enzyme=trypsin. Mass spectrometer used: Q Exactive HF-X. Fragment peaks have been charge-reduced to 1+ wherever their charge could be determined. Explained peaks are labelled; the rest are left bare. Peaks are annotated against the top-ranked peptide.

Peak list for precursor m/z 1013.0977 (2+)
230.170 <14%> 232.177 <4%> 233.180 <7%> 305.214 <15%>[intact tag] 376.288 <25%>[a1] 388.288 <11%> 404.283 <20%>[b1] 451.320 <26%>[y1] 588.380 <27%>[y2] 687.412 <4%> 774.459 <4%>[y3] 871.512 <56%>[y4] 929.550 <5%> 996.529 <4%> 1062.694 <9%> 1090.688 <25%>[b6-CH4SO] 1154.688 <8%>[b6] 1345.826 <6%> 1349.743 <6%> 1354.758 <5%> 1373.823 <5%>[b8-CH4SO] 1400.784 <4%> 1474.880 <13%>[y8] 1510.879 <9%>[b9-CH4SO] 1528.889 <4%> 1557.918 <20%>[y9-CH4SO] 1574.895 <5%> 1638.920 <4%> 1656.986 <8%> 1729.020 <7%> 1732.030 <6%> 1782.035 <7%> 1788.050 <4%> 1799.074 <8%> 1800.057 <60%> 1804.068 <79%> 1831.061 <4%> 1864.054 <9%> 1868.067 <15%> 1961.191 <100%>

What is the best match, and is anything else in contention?
[+304.2071]-VM[+15.9949]GGGK[+304.2071]PWHK[+304.2071] 99%

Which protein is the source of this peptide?
Cysteine and glycine-rich protein 3 (CSRP3, P50461), residues 133 to 142.

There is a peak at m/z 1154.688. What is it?
m/z 1154.688: b6, the first 6 residues (VMGGGK), charge 1+.